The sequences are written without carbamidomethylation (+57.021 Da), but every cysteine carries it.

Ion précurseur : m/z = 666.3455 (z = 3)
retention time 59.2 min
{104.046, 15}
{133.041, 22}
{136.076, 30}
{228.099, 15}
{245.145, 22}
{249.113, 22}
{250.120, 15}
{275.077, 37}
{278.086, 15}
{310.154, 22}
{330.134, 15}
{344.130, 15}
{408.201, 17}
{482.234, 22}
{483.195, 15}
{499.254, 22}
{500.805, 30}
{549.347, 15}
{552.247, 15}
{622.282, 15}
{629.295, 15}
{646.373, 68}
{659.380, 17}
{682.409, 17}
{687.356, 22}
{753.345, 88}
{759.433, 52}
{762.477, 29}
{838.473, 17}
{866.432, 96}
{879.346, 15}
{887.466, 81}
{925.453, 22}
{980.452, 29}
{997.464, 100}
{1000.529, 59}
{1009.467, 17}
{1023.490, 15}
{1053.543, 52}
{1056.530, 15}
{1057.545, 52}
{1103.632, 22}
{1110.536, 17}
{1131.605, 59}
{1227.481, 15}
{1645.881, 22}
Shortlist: {"QRVDFLQLMINSQNYK": "strong"}
Monoisotopic mass: 1996.0200 Da; Precursor error: -2.7 ppm; Backbone bonds with an ion: 5 of 15; Organism: Mus musculus; Stretches of unproven order: Q1-D4, F5-Q7, N11-K16
Marked peaks:
{104.046, 15} (?)
{133.041, 22} (?)
{136.076, 30} (Imm-Y)
{228.099, 15} (?)
{245.145, 22} (?)
{249.113, 22} (?)
{250.120, 15} (?)
{275.077, 37} (?)
{278.086, 15} (?)
{310.154, 22} (?)
{330.134, 15} (?)
{344.130, 15} (?)
{408.201, 17} (?)
{482.234, 22} (b4-NH3)
{483.195, 15} (?)
{499.254, 22} (b4)
{500.805, 30} (?)
{549.347, 15} (?)
{552.247, 15} (?)
{622.282, 15} (y5-NH3)
{629.295, 15} (b5-NH3)
{646.373, 68} (?)
{659.380, 17} (?)
{682.409, 17} (?)
{687.356, 22} (?)
{753.345, 88} (y6)
{759.433, 52} (?)
{762.477, 29} (?)
{838.473, 17} (?)
{866.432, 96} (y7)
{879.346, 15} (?)
{887.466, 81} (b7)
{925.453, 22} (?)
{980.452, 29} (y8-NH3)
{997.464, 100} (y8)
{1000.529, 59} (b8)
{1009.467, 17} (?)
{1023.490, 15} (?)
{1053.543, 52} (?)
{1056.530, 15} (?)
{1057.545, 52} (?)
{1103.632, 22} (?)
{1110.536, 17} (y9)
{1131.605, 59} (b9)
{1227.481, 15} (?)
{1645.881, 22} (?)

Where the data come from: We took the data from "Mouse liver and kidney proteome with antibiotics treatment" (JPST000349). Sample species: Mus musculus. Liver and kidney membrane fractions (crude and plasma membrane), digested and analysed on a TripleTOF 5600 in information-dependent acquisition mode. The digest was prepared with trypsin. Data acquired on TripleTOF 5600.